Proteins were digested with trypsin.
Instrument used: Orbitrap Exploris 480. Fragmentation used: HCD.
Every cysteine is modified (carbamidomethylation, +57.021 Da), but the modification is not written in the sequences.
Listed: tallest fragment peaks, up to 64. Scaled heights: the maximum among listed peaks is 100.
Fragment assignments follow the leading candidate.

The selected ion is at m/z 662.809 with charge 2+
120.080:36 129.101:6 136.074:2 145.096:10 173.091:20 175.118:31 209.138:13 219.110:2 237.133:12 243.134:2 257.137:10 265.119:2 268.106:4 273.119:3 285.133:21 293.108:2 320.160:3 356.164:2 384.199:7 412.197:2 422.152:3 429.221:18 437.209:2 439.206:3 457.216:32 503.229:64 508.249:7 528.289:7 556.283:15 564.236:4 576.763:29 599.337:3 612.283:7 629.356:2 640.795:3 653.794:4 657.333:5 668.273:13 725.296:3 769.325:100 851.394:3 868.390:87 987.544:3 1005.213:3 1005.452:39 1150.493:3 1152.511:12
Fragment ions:
mz,ion
175.118,y1
437.209,y3
508.249,y4
668.273,y5
769.325,y6
868.390,y7
1005.452,y8
503.229,y8 2+
1152.511,y9
576.763,y9 2+
612.283,y10 2+
173.091,b2
320.160,b3
457.216,b4
556.283,b5
657.333,b6
1150.493,b10
273.119,y2-NH3
439.206,b4-H2O
145.096,a2
429.221,a4
528.289,a5
653.794,p-H2O 2+
209.138,internal-HV-CO
219.110,internal-AF
237.133,internal-HV
257.137,internal-FH-CO
285.133,internal-FH
384.199,internal-FHV
120.080,imm(F)
Ranking:
  TAFHVTCAFDR	high
PTMs: only the fixed ones | Chemical formula: C58H85N17O17S | Theoretical neutral mass: 1323.6030 Da | Explained intensity: 92% | Cleavages seen: 9 of 10 | Protein match: Protein Jade-1 (JADE1, Q6IE81) | Protein's organism: Homo sapiens | Observed mass: 1323.603 Da | Order not shown by the fragments: F9-D10